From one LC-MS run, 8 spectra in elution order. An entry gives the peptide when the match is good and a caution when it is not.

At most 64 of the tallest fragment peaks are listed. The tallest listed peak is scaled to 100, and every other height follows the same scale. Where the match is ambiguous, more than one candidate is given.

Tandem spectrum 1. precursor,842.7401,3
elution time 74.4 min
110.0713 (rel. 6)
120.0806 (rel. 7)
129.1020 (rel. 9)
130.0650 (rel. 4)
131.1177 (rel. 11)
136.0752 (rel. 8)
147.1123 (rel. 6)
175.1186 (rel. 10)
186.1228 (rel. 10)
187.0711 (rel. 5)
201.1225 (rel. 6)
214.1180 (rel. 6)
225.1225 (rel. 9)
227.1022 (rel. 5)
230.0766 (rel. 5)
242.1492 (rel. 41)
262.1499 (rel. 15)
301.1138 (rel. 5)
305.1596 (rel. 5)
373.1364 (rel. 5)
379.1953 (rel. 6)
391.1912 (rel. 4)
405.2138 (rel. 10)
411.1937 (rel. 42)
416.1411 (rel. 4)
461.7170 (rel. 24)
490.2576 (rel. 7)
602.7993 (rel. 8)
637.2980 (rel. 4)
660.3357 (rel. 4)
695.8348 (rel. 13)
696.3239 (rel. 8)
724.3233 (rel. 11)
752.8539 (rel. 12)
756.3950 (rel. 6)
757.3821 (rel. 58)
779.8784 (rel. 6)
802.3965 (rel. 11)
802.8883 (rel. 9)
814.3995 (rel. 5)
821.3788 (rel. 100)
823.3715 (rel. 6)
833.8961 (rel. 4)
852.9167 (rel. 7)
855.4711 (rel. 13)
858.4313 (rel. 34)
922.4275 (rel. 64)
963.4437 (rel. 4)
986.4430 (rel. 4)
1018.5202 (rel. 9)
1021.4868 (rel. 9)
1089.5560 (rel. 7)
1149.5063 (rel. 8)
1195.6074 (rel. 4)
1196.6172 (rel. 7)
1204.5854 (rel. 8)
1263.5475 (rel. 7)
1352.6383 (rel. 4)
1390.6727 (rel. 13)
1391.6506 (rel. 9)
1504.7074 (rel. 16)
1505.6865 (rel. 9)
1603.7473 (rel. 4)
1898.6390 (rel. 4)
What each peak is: 175.1186 -> y1, 262.1499 -> y2, 391.1912 -> y3, 490.2576 -> y4, 637.2980 -> y5, 724.3233 -> y6, 821.3788 -> y7, 411.1937 -> y7^2, 922.4275 -> y8, 461.7170 -> y8^2, 1021.4868 -> y9, 242.1492 -> b2, 405.2138 -> b3, 756.3950 -> b6, 855.4711 -> b7, 1018.5202 -> b8, 1089.5560 -> b9, 1204.5854 -> b10, 602.7993 -> b10^2, 1390.6727 -> b12, 695.8348 -> b12^2, 1504.7074 -> b13, 752.8539 -> b13^2, 1603.7473 -> b14, 802.3965 -> b14^2, 852.9167 -> b15^2, 757.3821 -> y7-CH4SO, 379.1953 -> y7-CH4SO^2, 858.4313 -> y8-CH4SO, 225.1225 -> b2-NH3, 186.1228 -> int. NV-CO, 187.0711 -> int. AD, 201.1225 -> int. VT, 214.1180 -> int. NV, 230.0766 -> int. DN, 301.1138 -> int. ADN, 373.1364 -> int. ADAD, 416.1411 -> int. DADN, 110.0713 -> imm H, 136.0752 -> imm Y
Candidate: LQYLTHVYADADNVTPSM(ox)VESR selected as M+1 (very high, 99%)
Modifications: oxidation on M18; Elemental formula: C109H169N29O38S; Protein: AB hydrolase-1 domain-containing protein (AXG93_3988s1140, A0A176VLS5); Order not shown by the fragments: L1-Q2, L4-H6, A11-D12

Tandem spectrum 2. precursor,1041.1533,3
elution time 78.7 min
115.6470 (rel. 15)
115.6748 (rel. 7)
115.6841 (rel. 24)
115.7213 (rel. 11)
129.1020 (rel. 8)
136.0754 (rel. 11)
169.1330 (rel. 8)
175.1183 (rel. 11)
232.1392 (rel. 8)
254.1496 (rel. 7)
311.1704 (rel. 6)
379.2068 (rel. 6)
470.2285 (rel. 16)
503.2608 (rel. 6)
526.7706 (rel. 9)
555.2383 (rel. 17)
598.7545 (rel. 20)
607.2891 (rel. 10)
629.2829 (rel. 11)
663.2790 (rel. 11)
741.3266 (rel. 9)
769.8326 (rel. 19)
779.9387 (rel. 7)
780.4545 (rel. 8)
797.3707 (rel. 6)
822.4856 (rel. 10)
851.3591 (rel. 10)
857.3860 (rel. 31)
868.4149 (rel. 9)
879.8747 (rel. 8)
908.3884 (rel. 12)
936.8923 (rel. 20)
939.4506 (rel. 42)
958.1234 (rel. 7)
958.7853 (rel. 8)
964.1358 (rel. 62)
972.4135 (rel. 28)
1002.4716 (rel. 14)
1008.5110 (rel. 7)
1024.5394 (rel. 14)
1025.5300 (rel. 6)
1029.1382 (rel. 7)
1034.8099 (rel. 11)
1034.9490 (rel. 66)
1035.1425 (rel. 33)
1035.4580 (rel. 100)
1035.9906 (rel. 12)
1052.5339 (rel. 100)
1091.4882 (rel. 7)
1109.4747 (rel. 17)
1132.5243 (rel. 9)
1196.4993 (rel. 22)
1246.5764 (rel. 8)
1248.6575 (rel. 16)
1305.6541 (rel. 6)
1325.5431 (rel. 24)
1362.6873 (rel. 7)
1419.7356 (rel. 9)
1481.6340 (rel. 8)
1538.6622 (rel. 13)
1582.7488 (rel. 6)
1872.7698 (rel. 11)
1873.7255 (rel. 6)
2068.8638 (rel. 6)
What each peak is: 175.1183 -> y1, 232.1392 -> y2, 379.2068 -> y3, 607.2891 -> y5, 857.3860 -> y7, 972.4135 -> y8, 1109.4747 -> y9, 555.2383 -> y9^2, 1196.4993 -> y10, 598.7545 -> y10^2, 1325.5431 -> y11, 663.2790 -> y11^2, 1481.6340 -> y13, 741.3266 -> y13^2, 1538.6622 -> y14, 769.8326 -> y14^2, 851.3591 -> y15^2, 879.8747 -> y16^2, 908.3884 -> y17^2, 1872.7698 -> y18, 936.8923 -> y18^2, 1034.9490 -> y20^2, 1091.4882 -> y21^2, 1246.5764 -> y25^2, 964.1358 -> y28^3, 1002.4716 -> y29^3, 629.2829 -> b5, 797.3707 -> b7, 868.4149 -> b8, 939.4506 -> b9, 470.2285 -> b9^2, 1052.5339 -> b10, 526.7706 -> b10^2, 1248.6575 -> b12, 1305.6541 -> b13, 1362.6873 -> b14, 1419.7356 -> b15, 1132.5243 -> b23^2, 1024.5394 -> a10, 1034.8099 -> precursor-H2O^3, 1035.1425 -> precursor-NH3^3, 254.1496 -> int. PVG, 311.1704 -> int. PAAA, 136.0754 -> imm Y, 1035.4580 -> y20^2 M+1
Candidate: DDERLPAAALPVGGGYGGVESHDSYNNFGR selected as M+1 (very high, 99%)
Modifications: none; Elemental formula: C134H198N40O47; Order not shown by the fragments: E3-L5, P6-A7, P11-V12, G18-V19, S24-Y25

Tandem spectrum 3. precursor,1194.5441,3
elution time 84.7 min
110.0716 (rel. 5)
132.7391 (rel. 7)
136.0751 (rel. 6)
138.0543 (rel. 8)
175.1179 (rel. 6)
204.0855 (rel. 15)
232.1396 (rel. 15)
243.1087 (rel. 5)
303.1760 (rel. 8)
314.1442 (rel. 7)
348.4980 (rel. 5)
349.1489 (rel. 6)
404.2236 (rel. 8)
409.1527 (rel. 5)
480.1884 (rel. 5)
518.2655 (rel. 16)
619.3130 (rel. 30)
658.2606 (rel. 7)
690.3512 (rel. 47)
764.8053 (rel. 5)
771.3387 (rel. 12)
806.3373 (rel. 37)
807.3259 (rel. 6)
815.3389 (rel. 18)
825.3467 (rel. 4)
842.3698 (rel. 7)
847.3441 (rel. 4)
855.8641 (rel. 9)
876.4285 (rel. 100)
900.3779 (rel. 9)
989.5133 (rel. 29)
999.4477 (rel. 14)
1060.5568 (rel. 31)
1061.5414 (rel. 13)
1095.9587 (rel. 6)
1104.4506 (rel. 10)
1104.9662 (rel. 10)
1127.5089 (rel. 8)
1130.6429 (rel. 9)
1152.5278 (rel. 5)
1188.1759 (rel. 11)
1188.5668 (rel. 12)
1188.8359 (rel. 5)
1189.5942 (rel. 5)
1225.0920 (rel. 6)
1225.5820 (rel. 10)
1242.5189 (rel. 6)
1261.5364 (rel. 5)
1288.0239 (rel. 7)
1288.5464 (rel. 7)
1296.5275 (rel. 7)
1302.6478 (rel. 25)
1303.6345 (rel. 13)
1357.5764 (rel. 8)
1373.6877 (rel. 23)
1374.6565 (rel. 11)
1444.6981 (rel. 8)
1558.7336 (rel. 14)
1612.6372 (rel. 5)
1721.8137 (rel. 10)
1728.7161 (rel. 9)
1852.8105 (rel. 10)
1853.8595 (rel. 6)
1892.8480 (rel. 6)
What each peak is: 175.1179 -> y1, 232.1396 -> y2, 303.1760 -> y3, 404.2236 -> y4, 518.2655 -> y5, 619.3130 -> y6, 690.3512 -> y7, 876.4285 -> y8, 989.5133 -> y9, 1060.5568 -> y10, 1302.6478 -> y12, 1373.6877 -> y13, 1721.8137 -> y16, 658.2606 -> b6, 771.3387 -> b7, 900.3779 -> b8, 999.4477 -> b9, 1127.5089 -> b10, 815.3389 -> b15^2, 1612.6372 -> b15-NH3, 806.3373 -> b15-H2O^2, 855.8641 -> b16-H2O^2, 1095.9587 -> b20-NH3^2, 243.1087 -> int. NQ, 314.1442 -> int. ANQ, 349.1489 -> int. YNA, 409.1527 -> int. MYN, 480.1884 -> int. MYNA, 110.0716 -> imm H, 136.0751 -> imm Y
Candidate: NDGAHYIEVQDDGNTVMYNAANQAIWATNTAGR selected as M+1 (high, 90%)
Modifications: none; Elemental formula: C151H226N46O54S; Protein: Bulb-type lectin domain-containing protein (AXG93_2923s1010, A0A176W3V3); Order not shown by the fragments: N1-Y6, D11-T15, V16-M17, Y18-A20, N22-Q23

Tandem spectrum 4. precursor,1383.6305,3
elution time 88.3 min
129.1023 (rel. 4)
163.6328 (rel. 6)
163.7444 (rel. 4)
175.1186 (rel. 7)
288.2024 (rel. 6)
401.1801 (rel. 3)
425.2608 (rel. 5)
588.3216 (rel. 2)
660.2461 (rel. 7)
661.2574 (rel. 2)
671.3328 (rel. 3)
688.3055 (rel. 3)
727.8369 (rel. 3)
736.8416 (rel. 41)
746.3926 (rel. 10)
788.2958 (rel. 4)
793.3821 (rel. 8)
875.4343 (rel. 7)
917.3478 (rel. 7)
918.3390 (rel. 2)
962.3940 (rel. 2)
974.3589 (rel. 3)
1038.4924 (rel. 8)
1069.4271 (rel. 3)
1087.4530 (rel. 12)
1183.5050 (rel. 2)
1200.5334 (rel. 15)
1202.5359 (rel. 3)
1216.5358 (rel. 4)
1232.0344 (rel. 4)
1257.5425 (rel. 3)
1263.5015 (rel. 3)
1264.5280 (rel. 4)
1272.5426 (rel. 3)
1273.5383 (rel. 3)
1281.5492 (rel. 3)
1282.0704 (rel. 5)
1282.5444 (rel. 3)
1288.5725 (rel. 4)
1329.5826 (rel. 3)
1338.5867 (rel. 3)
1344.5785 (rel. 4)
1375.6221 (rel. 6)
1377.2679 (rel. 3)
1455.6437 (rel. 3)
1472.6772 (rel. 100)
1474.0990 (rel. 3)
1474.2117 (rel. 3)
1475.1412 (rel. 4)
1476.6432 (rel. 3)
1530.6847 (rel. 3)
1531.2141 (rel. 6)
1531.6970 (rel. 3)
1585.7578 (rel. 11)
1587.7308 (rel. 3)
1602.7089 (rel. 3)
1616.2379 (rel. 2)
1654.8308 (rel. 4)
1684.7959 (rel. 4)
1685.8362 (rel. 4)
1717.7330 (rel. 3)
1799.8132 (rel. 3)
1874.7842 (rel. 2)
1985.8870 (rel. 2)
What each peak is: 175.1186 -> y1, 288.2024 -> y2, 425.2608 -> y3, 588.3216 -> y4, 746.3926 -> y6, 875.4343 -> y7, 1038.4924 -> y8, 1288.5725 -> y10, 1375.6221 -> y11, 688.3055 -> y11^2, 1472.6772 -> y12, 736.8416 -> y12^2, 1585.7578 -> y13, 793.3821 -> y13^2, 1530.6847 -> y28^2, 660.2461 -> b6, 788.2958 -> b7, 917.3478 -> b8, 974.3589 -> b9, 1087.4530 -> b10, 1200.5334 -> b11, 1257.5425 -> b12, 1344.5785 -> b13, 1232.0344 -> b24^2, 1281.5492 -> b25^2, 1455.6437 -> y12-NH3, 727.8369 -> y12-H2O^2, 1069.4271 -> b10-H2O, 1183.5050 -> b11-NH3, 1272.5426 -> b25-H2O^2, 1329.5826 -> b26-NH3^2, 1377.2679 -> precursor-NH3^3, 401.1801 -> int. WDV
Candidate: GDDEKDQEGILGSSGIDSAGTEWDVIPSSYYEGTYHIR selected as M+2 (very high, 99%)
Modifications: none; Elemental formula: C179H264N46O68; Protein: Uncharacterized protein (AXG93_209s1050, A0A176VHA8); Order not shown by the fragments: G1-D6, S14-D24, S29-Y30, G33-T34

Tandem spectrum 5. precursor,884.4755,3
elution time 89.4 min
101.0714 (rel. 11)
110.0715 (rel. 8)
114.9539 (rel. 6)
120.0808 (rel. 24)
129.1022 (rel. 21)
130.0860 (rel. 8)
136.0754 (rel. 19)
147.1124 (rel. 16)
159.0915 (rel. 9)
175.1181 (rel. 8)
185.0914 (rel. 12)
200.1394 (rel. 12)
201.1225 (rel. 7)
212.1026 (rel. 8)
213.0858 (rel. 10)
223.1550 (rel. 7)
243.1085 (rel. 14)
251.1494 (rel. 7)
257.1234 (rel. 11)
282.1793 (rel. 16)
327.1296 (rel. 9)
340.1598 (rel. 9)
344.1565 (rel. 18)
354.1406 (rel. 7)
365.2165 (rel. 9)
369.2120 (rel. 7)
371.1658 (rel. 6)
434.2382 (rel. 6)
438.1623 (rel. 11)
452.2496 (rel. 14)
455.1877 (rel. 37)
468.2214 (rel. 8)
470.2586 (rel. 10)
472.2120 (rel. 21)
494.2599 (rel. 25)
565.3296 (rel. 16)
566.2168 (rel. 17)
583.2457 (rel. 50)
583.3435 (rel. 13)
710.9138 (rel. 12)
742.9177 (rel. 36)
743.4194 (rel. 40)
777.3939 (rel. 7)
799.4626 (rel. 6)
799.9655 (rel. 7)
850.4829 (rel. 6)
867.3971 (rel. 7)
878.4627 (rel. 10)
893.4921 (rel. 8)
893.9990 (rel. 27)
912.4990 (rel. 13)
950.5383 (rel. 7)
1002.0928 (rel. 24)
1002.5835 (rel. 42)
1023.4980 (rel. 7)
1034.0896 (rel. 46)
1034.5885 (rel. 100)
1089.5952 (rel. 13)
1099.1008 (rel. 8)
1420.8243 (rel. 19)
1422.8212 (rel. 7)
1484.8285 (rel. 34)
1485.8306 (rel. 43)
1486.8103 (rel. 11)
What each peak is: 147.1124 -> y1, 365.2165 -> y3, 494.2599 -> y4, 1484.8285 -> y13, 742.9177 -> y13^2, 799.4626 -> y14^2, 893.4921 -> y16^2, 1034.0896 -> y19^2, 213.0858 -> b2, 327.1296 -> b3, 455.1877 -> b4, 583.2457 -> b5, 129.1022 -> y1-H2O, 130.0860 -> y1-NH3, 200.1394 -> y2-H2O, 201.1225 -> y2-NH3, 1420.8243 -> y13-CH4SO, 710.9138 -> y13-CH4SO^2, 1002.0928 -> y19-CH4SO^2, 438.1623 -> b4-NH3, 566.2168 -> b5-NH3, 185.0914 -> a2, 282.1793 -> int. PAL, 340.1598 -> int. PNQ, 369.2120 -> int. PALS, 371.1658 -> int. NQQ, 468.2214 -> int. PNQQ, 470.2586 -> int. PALST, 583.3435 -> int. PALSTI, 101.0714 -> imm Q, 120.0808 -> imm F, 743.4194 -> y13^2 M+1, 799.9655 -> y14^2 M+1, 893.9990 -> y16^2 M+1, 1034.5885 -> y19^2 M+1, 1485.8306 -> y13 M+1
Candidate: DPNQQPALSTIPPALRPM(ox)VLEFAK selected as M+2 (moderate, 80%); or something unlisted (very low, 20%)

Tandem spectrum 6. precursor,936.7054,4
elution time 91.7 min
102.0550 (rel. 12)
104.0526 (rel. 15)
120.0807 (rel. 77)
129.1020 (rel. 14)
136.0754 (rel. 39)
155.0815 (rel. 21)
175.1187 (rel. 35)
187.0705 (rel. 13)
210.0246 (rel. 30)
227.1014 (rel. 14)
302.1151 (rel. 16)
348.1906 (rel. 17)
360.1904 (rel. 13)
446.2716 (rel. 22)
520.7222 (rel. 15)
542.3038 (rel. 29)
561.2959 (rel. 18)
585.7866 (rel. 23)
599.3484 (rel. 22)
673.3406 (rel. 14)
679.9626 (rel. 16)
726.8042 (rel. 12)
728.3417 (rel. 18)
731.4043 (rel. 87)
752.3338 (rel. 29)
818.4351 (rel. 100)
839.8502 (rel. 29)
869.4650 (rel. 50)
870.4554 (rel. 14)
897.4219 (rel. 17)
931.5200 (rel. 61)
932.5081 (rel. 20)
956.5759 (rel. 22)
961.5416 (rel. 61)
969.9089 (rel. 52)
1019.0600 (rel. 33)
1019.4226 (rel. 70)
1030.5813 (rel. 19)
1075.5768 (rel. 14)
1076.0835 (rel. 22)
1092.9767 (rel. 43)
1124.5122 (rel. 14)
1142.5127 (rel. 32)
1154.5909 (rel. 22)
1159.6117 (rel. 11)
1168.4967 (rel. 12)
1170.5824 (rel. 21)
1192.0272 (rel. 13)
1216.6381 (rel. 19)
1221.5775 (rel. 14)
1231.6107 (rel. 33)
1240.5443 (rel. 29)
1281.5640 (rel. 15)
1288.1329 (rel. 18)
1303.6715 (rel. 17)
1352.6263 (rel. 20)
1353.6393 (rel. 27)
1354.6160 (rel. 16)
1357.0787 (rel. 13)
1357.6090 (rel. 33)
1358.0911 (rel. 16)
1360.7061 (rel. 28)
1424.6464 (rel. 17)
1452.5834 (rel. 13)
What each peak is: 175.1187 -> y1, 446.2716 -> y4, 561.2959 -> y5, 731.4043 -> y7, 818.4351 -> y8, 931.5200 -> y9, 1030.5813 -> y10, 1216.6381 -> y12, 1303.6715 -> y13, 1360.7061 -> y14, 1452.5834 -> b13, 726.8042 -> b13^2, 839.8502 -> b15^2, 969.9089 -> b17^2, 679.9626 -> b18^3, 1092.9767 -> b19^2, 1142.5127 -> b20^2, 187.0705 -> int. GE, 227.1014 -> int. PE, 360.1904 -> int. PYV, 102.0550 -> imm E, 120.0807 -> imm F, 136.0754 -> imm Y
Candidate: FDSTYDHKDQSGAPEPYVFVVGSGEVISGLDTAVR selected as M+1 (very high, 99%)
Modifications: none; Elemental formula: C166H248N42O57; Protein: peptidylprolyl isomerase (AXG93_4448s1160, A0A176VEE1); Order not shown by the fragments: F1-A13, P14-E15, P16-Y17, G24-E25, G29-L30, T32-V34

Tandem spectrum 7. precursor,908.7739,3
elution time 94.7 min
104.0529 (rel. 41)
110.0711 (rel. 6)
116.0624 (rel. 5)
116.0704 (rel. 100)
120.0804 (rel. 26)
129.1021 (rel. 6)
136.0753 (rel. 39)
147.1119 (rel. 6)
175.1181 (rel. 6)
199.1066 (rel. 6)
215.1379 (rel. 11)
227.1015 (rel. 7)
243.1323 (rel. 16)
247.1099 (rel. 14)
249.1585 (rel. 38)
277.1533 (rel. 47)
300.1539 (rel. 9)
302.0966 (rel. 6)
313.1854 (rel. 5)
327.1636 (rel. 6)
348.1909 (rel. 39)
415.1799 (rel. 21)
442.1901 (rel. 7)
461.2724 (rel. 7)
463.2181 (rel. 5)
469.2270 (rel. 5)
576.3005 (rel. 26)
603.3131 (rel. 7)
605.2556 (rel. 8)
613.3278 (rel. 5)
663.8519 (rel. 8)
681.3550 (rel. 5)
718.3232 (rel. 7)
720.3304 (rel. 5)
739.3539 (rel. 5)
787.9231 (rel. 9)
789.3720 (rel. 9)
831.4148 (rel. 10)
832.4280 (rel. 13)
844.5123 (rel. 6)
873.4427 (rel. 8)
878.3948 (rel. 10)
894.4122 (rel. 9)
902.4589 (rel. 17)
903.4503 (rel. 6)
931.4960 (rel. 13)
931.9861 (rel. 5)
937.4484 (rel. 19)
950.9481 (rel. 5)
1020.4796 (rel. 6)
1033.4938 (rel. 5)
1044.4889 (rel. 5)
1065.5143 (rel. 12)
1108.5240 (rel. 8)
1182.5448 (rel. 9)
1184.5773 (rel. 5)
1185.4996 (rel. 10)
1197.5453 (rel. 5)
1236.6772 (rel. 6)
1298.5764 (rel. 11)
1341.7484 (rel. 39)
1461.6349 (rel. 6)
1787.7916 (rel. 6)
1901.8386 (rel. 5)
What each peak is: 116.0704 -> y1, 247.1099 -> y2, 277.1533 -> b2, 348.1909 -> b3, 461.2724 -> b4, 576.3005 -> b5, 831.4148 -> b8, 902.4589 -> b9, 1065.5143 -> b10, 1108.5240 -> b21^2, 937.4484 -> y17-H2O^2, 249.1585 -> a2, 215.1379 -> int. IT, 300.1539 -> int. ALD, 327.1636 -> int. PSAA, 603.3131 -> int. PSAAYI, 104.0529 -> imm M, 110.0711 -> imm H, 136.0753 -> imm Y
Candidate: YLALDPSAAYITGQC(cam)LHINGGM(ox)LMP selected as M+2 (low, 60%); or YLALDPSAAYITGQC(cam)LHIN(deam)GGM(ox)LMP selected as M+1 (very low, 25%); or YLALDPSAAYITGQC(cam)LH(ox)INGGMLMP selected as M+2 (very low, 5%); or something unlisted (very low, 10%)
Protein: 3-oxoacyl-[acyl-carrier-protein] reductase (AXG93_1593s1770, A0A176WM52)

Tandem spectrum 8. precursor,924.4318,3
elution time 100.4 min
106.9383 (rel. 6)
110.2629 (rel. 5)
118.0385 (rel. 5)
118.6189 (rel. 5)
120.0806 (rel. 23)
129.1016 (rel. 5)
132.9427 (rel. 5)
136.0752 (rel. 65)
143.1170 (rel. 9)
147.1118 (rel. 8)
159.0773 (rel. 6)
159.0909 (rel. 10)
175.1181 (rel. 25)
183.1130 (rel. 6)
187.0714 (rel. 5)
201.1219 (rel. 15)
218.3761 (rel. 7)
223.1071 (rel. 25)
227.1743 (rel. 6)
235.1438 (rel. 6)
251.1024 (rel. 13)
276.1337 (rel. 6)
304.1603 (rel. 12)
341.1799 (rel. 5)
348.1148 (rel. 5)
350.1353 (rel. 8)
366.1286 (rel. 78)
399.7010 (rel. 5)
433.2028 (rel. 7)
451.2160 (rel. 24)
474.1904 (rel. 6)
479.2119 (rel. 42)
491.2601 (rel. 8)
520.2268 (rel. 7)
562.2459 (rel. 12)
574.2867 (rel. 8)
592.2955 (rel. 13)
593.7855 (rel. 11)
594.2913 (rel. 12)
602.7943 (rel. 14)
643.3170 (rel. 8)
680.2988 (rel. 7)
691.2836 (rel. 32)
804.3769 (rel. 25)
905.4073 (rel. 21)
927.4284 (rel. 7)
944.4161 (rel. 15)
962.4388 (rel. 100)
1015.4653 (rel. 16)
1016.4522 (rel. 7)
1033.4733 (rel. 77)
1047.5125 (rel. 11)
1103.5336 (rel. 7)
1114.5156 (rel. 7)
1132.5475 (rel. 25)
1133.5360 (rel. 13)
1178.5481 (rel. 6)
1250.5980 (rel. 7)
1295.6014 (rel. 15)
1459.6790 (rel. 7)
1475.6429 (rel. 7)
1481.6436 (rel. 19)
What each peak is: 175.1181 -> y1, 304.1603 -> y2, 433.2028 -> y3, 562.2459 -> y4, 691.2836 -> y5, 804.3769 -> y6, 905.4073 -> y7, 962.4388 -> y8, 1033.4733 -> y9, 1132.5475 -> y10, 1295.6014 -> y11, 251.1024 -> b2, 366.1286 -> b3, 479.2119 -> b4, 592.2955 -> b5, 1475.6429 -> b13, 944.4161 -> y8-H2O, 1015.4653 -> y9-H2O, 1016.4522 -> y9-NH3, 348.1148 -> b3-H2O, 574.2867 -> b5-H2O, 223.1071 -> a2, 451.2160 -> a4, 159.0773 -> int. SA, 183.1130 -> int. IS-H2O, 187.0714 -> int. GE, 201.1219 -> int. IS, 227.1743 -> int. II, 276.1337 -> int. FQ, 350.1353 -> int. YGE, 120.0806 -> imm F, 136.0752 -> imm Y
Candidate: SYDIISAFQTYGEYVAGTLEEEER selected as M+1 (very high, 99%)
Modifications: none; Elemental formula: C123H180N28O45; Order not shown by the fragments: S1-Y2, S6-E13

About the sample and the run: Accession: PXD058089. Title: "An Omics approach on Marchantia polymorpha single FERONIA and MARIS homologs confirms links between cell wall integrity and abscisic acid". Species of origin: Marchantia polymorpha. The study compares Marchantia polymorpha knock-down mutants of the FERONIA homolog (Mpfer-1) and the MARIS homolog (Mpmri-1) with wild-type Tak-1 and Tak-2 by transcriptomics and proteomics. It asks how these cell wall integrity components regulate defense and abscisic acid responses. Conditions of this sample: run type: fraction series; material: thallus with rhizoids; pooled conditions: Tak-1, Tak-2, Mpfer-1, Mpmri-1; extract: strong cation exchange fractionation; fraction: SCX fraction 8. The protease here was trypsin. Peptides were fragmented with HCD and the spectra were recorded on Q Exactive Plus.